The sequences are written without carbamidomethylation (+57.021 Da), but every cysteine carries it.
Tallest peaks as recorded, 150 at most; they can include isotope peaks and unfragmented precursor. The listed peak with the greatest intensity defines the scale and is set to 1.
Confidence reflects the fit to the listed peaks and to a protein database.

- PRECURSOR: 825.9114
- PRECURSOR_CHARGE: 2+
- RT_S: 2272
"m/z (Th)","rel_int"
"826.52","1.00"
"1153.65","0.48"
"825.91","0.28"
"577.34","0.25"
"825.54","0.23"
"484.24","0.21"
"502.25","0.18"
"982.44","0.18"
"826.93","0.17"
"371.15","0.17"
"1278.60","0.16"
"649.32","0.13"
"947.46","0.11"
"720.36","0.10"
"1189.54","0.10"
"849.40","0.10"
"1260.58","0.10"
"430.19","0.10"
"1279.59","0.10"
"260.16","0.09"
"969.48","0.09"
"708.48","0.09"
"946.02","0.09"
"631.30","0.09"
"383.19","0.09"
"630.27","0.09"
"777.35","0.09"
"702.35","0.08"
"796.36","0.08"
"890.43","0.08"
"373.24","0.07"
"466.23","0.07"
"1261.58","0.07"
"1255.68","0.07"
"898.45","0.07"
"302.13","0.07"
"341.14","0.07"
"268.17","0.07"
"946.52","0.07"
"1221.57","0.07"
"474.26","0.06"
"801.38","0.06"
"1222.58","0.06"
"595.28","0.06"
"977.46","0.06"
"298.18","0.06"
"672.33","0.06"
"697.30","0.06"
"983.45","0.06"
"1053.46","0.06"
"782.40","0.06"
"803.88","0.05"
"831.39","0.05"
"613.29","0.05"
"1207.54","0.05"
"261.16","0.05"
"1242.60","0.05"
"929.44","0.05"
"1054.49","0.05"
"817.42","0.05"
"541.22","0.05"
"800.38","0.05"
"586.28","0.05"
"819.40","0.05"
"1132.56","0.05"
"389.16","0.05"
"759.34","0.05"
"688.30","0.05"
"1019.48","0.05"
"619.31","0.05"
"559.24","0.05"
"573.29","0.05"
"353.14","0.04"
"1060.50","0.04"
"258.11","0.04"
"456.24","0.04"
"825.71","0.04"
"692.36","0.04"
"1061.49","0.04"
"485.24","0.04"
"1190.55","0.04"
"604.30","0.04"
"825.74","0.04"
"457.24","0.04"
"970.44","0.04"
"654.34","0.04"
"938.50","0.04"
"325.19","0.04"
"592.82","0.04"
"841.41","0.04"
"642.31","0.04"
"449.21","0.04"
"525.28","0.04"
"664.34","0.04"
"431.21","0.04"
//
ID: ADTTLFAEGATEAIGAI [firm]
Calculated mass: 1649.8148 Da | Precursor error: -4.0 ppm | Share of listed intensity explained: 31% | From protein: GTPase HflX (hflX, Q1DCL0) | Protein positions: 534-550 | Measured neutral mass: 1649.808 Da
Assignments: 258.11 (AEG internal), 260.16 (y3), 302.13 (ATE internal), 371.15 (b4-H2O), 373.24 (y4), 389.16 (b4), 431.21 (DTTL internal), 484.24 (b5-H2O), 485.24 (b5-H2O 13C), 502.25 (b5), 631.30 (b6-H2O), 649.32 (b6), 692.36 (a7), 702.35 (b7-H2O), 720.36 (b7), 817.42 (p-NH3^2), 825.91 (p^2), 831.39 (b8-H2O), 849.40 (b8), 977.46 (b10), 1060.50 (b11-H2O), 1189.54 (b12-H2O), 1207.54 (b12), 1260.58 (b13-H2O), 1261.58 (b13-H2O 13C), 1278.60 (b13), 1279.59 (b13 13C)

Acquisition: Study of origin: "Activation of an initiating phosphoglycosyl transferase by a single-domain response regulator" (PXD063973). Taxon: Myxococcus xanthus DK 1622. Sample conditions: strain: DK1622 background; material: cells. The digestion used trypsin. Data were collected with HCD fragmentation on Orbitrap Exploris 480.